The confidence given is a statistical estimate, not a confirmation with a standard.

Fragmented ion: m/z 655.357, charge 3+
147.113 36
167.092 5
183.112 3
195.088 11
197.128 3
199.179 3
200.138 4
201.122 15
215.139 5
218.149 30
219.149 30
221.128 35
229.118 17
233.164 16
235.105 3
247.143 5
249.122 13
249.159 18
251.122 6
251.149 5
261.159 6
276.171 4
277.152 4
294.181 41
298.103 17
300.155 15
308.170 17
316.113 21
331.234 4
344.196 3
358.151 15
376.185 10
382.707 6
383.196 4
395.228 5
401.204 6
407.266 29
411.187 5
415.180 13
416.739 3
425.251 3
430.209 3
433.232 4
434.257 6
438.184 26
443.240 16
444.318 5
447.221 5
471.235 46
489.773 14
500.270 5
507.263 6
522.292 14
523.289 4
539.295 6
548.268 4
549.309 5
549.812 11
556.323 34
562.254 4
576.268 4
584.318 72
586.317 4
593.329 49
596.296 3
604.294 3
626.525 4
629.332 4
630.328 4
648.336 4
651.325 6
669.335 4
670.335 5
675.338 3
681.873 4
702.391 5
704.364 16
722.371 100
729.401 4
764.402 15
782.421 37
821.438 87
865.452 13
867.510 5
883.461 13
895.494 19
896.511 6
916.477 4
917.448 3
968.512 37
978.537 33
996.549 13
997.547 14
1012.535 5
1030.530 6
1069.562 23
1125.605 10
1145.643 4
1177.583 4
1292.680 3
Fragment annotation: 147.113 y1 | 167.092 int. GH-CO | 195.088 int. GH | 197.128 int. TL-H2O | 201.122 int. VE-CO | 215.139 int. TL | 219.149 int. FV-CO | 221.128 int. TF-CO | 229.118 int. VE | 233.164 int. LF-CO | 247.143 int. FV | 249.122 int. TF | 249.159 a2 | 251.149 int. HL | 261.159 int. LF | 276.171 y2-H2O | 277.152 b2 | 294.181 y2 | 298.103 int. EAD-H2O | 300.155 int. VEA | 308.170 int. GHL | 316.113 int. EAD | 358.151 int. YGH | 376.185 int. FVE | 382.707 b7-H2O++ | 407.266 y3 | 415.180 int. VEAD | 443.240 a4 | 447.221 int. FVEA | 471.235 b4 | 489.773 b9-H2O++ | 522.292 y4 | 556.323 a5 | 584.318 b5 | 593.329 y5 | 681.873 y12-H2O++ | 704.364 y6-H2O | 722.371 y6 | 764.402 b7-H2O | 782.421 b7 | 821.438 y7 | 867.510 a8 | 895.494 b8 | 968.512 y8 | 978.537 b9-H2O | 996.549 b9 | 997.547 b9 13C | 1069.562 y9 | 1125.605 b10-H2O
Putative peptide: LYGHLPTLTFVEADLFK - high, 99%
Modified residues: none
Molecular formula: C95H142N20O25
Calculated monoisotopic mass: 1963.0455 Da
Share of listed intensity explained: 79%
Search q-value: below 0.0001
Taxon: Bdellovibrio bacteriovorus
Observed mass: 1963.049 Da

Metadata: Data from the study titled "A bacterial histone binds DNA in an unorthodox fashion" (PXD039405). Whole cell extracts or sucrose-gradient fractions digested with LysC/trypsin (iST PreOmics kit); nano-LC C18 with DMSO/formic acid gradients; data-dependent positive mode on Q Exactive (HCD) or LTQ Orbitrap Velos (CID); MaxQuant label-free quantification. Conditions of this sample: organism: Bdellovibrio bacteriovorus; material: cells; extract: whole cell extract; method: Q Exactive, HCD, 120 min gradient. Digested with trypsin. Acquired with HCD fragmentation.